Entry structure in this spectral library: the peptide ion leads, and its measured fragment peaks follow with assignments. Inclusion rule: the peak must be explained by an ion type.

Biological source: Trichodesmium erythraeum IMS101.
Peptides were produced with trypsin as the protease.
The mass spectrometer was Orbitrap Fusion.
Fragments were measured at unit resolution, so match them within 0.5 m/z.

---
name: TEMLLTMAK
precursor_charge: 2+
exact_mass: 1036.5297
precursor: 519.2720
mz: [147.16, 200.18, 203.17, 218.14, 231.10, 344.13, 349.19, 362.12, 450.23, 451.17, 545.27, 563.28, 564.27, 570.23, 676.33, 677.35, 807.42, 808.37, 936.41]
h: [113, 49, 1000, 206, 742, 57, 251, 104, 435, 85, 70, 435, 150, 50, 380, 143, 591, 279, 63]
label: ["y1", "y2-H2O", "a2", "y2", "b2", "b3-H2O", "y3", "b3", "y4", "y4 isotope", "y5-H2O", "y5", "y5 isotope", "b5-H2O", "y6", "y6 isotope", "y7", "y7 isotope", "y8"]
Confidence in the match: 99%

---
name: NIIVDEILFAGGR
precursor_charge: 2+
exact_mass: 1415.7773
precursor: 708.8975
mz: [158.15, 175.11, 200.17, 215.09, 228.12, 272.11, 289.10, 341.15, 343.18, 360.19, 507.25, 508.23, 620.28, 733.40, 734.42, 844.44, 862.44, 863.37, 960.44, 977.44, 978.47, 1058.55, 1076.52, 1189.62, 1190.62]
h: [37, 54, 1000, 42, 499, 40, 49, 259, 52, 68, 250, 74, 289, 273, 86, 61, 305, 107, 41, 458, 264, 32, 761, 537, 393]
label: ["y1-NH3", "y1", "a2", "y2-NH3", "b2", "y3-NH3", "y3", "b3", "y4-NH3", "y4", "y5", "y5 isotope", "y6", "y7", "y7 isotope", "y8-H2O", "y8", "y8 isotope", "y9-NH3", "y9", "y9 isotope", "y10-H2O", "y10", "y11", "y11 isotope"]
Confidence in the match: 99%